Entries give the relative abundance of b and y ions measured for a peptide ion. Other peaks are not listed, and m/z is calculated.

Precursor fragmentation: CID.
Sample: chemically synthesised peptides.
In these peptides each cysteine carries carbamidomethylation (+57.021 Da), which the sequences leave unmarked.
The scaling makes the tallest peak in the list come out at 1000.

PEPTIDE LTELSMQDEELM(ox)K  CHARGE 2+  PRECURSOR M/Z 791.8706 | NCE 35
294.148 [97] y2
344.182 [212] b3
407.232 [188] y3
454.705 [12] y7^2
457.266 [129] b4
520.225 [24] y8^2
536.275 [380] y4
544.298 [128] b5
563.741 [44] y9^2
620.283 [52] y10^2
665.317 [236] y5
684.805 [318] y11^2
735.329 [124] y12^2
780.344 [716] y6
803.397 [81] b7
908.403 [578] y7
918.424 [147] b8
1039.443 [659] y8
1047.466 [130] b9
1126.475 [1000] y9
1176.509 [234] b10
1239.560 [334] y10
1289.593 [124] b11
1368.602 [85] y11
1436.628 [207] b12

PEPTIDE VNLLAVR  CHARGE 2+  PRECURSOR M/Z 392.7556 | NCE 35
175.119 [57] y1
214.119 [661] b2
274.187 [128] y2
286.200 [48] y5^2
327.203 [453] b3
343.221 [30] y6^2
345.224 [701] y3
440.287 [179] b4
458.309 [748] y4
511.324 [65] b5
571.393 [1000] y5
610.392 [43] b6
685.436 [112] y6

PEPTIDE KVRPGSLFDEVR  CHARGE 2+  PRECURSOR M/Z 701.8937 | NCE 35
228.171 [41] b2
274.187 [585] y2
313.193 [16] b6^2
384.272 [228] b3
403.230 [459] y3
433.224 [13] y7^2
443.269 [25] b8^2
481.325 [20] b4
510.261 [51] y9^2
518.257 [44] y4
538.346 [47] b5
565.304 [68] b10^2
588.312 [384] y10^2
614.838 [67] b11^2
625.378 [36] b6
637.846 [143] y11^2
665.325 [100] y5
738.462 [33] b7
778.409 [42] y6
865.441 [36] y7
885.531 [62] b8
922.463 [37] y8
1000.557 [1000] b9
1019.516 [692] y9
1129.600 [818] b10
1175.617 [6] y10
1228.668 [152] b11
1274.685 [14] y11

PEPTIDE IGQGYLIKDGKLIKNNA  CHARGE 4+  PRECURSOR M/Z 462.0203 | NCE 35
171.113 [23] b2
204.098 [2] y2
223.622 [1] y4^2
267.504 [1] y7^3
280.164 [3] y5^2
286.512 [1] y8^3
299.171 [18] b3
356.193 [5] b4
405.247 [11] y11^3
429.587 [286] b12^3
446.236 [29] y4
486.777 [14] y9^2
497.296 [12] y13^3
519.256 [16] b5
523.287 [9] b10^2
550.825 [34] y10^2
559.320 [702] y5
577.997 [1000] y16^3
586.009 [15] b16^3
587.335 [84] b11^2
607.367 [35] y11^2
632.340 [11] b6
643.877 [11] b12^2
663.909 [26] y12^2
672.404 [55] y6
700.419 [6] b13^2
745.424 [25] b7
745.440 [25] y13^2
773.951 [80] y14^2
800.499 [4] y7
821.488 [5] b15^2
857.520 [6] y8
866.491 [1] y16^2
873.519 [1] b8
878.509 [2] b16^2
972.547 [2] y9
988.546 [2] b9
1045.568 [2] b10
1100.642 [1] y10
1173.663 [1] b11
1286.747 [1] b12

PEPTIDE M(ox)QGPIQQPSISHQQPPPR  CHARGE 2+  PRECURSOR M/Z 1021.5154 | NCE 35
333.123 [20] b3
369.224 [44] y3
466.277 [662] y4
543.260 [50] b5
594.336 [113] y5
622.331 [2] y11^2
671.318 [50] b6
686.360 [8] y12^2
722.394 [140] y6
724.851 [7] b13^2
799.377 [131] b7
806.931 [4] y14^2
837.407 [9] b15^2
859.453 [141] y7
896.429 [6] b8
934.460 [7] b17^2
946.485 [413] y8
983.461 [21] b9
1059.569 [47] y9
1096.546 [76] b10
1146.601 [29] y10
1183.578 [25] b11
1243.654 [1000] y11
1320.636 [56] b12
1371.713 [238] y12
1448.695 [94] b13
1499.771 [167] y13
1576.754 [407] b14
1612.855 [3] y14
1673.806 [21] b15
1709.908 [14] y15
1766.930 [18] y16
1770.859 [3] b16
1867.912 [3] b17

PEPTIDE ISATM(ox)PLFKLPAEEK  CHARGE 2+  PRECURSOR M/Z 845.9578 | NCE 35
272.160 [1] b3
276.155 [9] y2
373.208 [5] b4
405.198 [5] y3
407.737 [1] y7^2
476.235 [2] y4
481.271 [1] y8^2
503.276 [3] b9^2
520.244 [12] b5
573.288 [79] y5
586.340 [18] y10^2
608.344 [1] b11^2
617.296 [2] b6
659.857 [18] y11^2
686.372 [36] y6
710.381 [20] y12^2
730.380 [8] b7
745.900 [42] y13^2
772.905 [13] b14^2
789.416 [23] y14^2
814.467 [1000] y7
877.449 [11] b8
961.535 [27] y8
1005.544 [11] b9
1074.619 [7] y9
1118.628 [52] b10
1171.672 [163] y10
1215.681 [2] b11
1286.718 [4] b12
1318.708 [22] y11
1415.760 [26] b13
1419.755 [3] y12
1490.792 [1] y13
1544.803 [11] b14

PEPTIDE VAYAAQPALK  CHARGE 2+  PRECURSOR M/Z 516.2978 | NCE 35
147.113 [7] y1
171.113 [73] b2
260.197 [14] y2
314.195 [3] y6^2
331.234 [5] y3
334.176 [144] b3
349.713 [1] y7^2
405.213 [191] b4
428.287 [274] y4
431.245 [1000] y8^2
466.764 [34] y9^2
476.250 [135] b5
556.345 [201] y5
604.309 [194] b6
627.382 [492] y6
698.420 [314] y7
701.362 [5] b7
772.399 [20] b8
861.483 [489] y8
885.483 [151] b9
932.520 [36] y9

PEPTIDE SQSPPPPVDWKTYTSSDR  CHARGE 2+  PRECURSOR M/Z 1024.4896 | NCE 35
303.130 [5] b3
377.178 [9] y3
400.183 [7] b4
464.210 [3] y4
497.235 [11] b5
565.258 [19] y5
572.275 [5] y9^2
594.288 [8] b6
660.833 [9] b12^2
679.323 [4] y11^2
691.341 [9] b7
728.321 [25] y6
742.364 [4] b13^2
776.376 [177] y13^2
790.409 [14] b8
792.888 [5] b14^2
824.902 [243] y14^2
829.369 [83] y7
836.404 [7] b15^2
873.428 [1000] y15^2
879.920 [6] b16^2
905.436 [84] b9
916.944 [239] y16^2
937.434 [22] b17^2
957.464 [39] y8
1091.516 [21] b10
1143.543 [268] y9
1219.611 [9] b11
1258.570 [29] y10
1320.658 [11] b12
1357.638 [7] y11
1454.691 [43] y12
1483.722 [17] b13
1551.744 [146] y13
1584.769 [8] b14
1648.797 [126] y14
1745.849 [34] y15
1758.833 [3] b16
1832.881 [14] y16
1873.860 [36] b17

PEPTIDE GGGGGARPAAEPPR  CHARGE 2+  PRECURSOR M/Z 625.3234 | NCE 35
175.119 [6] y1
229.093 [1] b4
257.130 [1] b7^2
272.172 [13] y2
286.115 [4] b5
305.656 [2] b8^2
341.175 [2] b9^2
357.152 [6] b6
369.201 [595] y7^2
369.224 [595] y3
441.215 [3] b11^2
447.251 [3] y8^2
482.770 [5] y9^2
489.741 [9] b12^2
498.267 [10] y4
511.281 [3] y10^2
513.253 [74] b7
538.268 [11] b13^2
539.791 [12] y11^2
568.302 [13] y12^2
569.304 [10] y5
596.813 [2] y13^2
610.306 [6] b8
640.341 [6] y6
681.343 [8] b9
737.394 [178] y7
752.380 [48] b10
881.422 [1000] b11
893.495 [1] y8
964.532 [1] y9
978.475 [12] b12
1021.554 [1] y10
1075.528 [16] b13
1078.575 [1] y11
1135.597 [1] y12

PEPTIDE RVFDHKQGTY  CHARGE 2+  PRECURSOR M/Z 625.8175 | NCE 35
182.081 [8] y1
256.177 [11] b2
283.129 [16] y2
328.169 [10] b5^2
340.150 [4] y3
367.185 [1] y6^2
392.217 [70] b6^2
403.245 [55] b3
424.698 [8] y7^2
456.246 [241] b7^2
468.209 [61] y4
484.757 [72] b8^2
498.233 [7] y8^2
518.272 [1000] b4
535.281 [468] b9^2
547.767 [5] y9^2
596.304 [128] y5
655.331 [157] b5
733.363 [718] y6
783.426 [221] b6
848.390 [36] y7
911.485 [34] b7
968.506 [10] b8
995.458 [15] y8
1069.554 [1] b9
1094.526 [8] y9

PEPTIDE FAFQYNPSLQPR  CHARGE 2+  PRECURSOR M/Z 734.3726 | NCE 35
219.113 [24] b2
272.172 [339] y2
349.203 [5] y6^2
366.181 [47] b3
400.230 [342] y3
406.225 [5] y7^2
494.240 [125] b4
513.314 [63] y4
551.786 [33] y9^2
600.346 [62] y5
625.320 [391] y10^2
657.303 [234] b5
660.838 [17] y11^2
697.399 [1000] y6
771.346 [327] b6
811.442 [559] y7
868.399 [31] b7
955.431 [27] b8
974.505 [410] y8
1068.515 [264] b9
1102.564 [121] y9
1196.573 [406] b10
1249.632 [18] y10
1293.626 [9] b11
1320.670 [4] y11